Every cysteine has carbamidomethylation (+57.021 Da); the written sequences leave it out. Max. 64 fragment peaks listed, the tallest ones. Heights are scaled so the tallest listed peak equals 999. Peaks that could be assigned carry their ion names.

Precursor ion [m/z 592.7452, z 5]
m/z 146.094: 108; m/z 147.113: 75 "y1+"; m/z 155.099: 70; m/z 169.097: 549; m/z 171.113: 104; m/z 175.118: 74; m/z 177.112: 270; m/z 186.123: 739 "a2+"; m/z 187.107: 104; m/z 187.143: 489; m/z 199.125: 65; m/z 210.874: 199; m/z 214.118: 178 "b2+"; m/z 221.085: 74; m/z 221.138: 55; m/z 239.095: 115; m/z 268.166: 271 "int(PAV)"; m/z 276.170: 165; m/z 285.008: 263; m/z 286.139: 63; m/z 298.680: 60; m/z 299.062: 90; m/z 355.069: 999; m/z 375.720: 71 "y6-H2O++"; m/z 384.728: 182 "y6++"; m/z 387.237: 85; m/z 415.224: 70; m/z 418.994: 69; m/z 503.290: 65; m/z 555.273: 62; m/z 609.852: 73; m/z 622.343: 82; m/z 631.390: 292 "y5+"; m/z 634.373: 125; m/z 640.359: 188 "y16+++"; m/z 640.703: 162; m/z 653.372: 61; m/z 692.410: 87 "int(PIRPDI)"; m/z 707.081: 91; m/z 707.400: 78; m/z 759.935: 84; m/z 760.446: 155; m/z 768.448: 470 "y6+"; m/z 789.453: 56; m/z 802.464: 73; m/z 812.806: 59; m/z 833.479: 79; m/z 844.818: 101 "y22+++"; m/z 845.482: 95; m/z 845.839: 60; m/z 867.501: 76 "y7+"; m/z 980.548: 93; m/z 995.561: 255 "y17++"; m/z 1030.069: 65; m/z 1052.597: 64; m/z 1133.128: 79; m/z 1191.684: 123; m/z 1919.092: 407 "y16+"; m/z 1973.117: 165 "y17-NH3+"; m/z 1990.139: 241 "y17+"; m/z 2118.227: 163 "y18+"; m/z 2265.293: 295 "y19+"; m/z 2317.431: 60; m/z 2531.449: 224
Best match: NVTLPAVFKAPIRPDIVNFVHTNLRK (prob. 90%)
Modified residues: none
Precursor mass error: -0.8 ppm
Bonds covered: 10 of 25
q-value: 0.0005
Measured neutral mass: 2958.690 Da

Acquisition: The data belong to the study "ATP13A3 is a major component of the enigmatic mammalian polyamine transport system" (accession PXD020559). Taxon: Cricetulus griseus. Sample conditions: strain: CHO cells; material: cells; extract: membrane fraction. Digestion: trypsin. Spectrometer: Q Exactive HF. These are deconvoluted peaks, so an ion of higher charge, the precursor included, can appear at its 1+ m/z.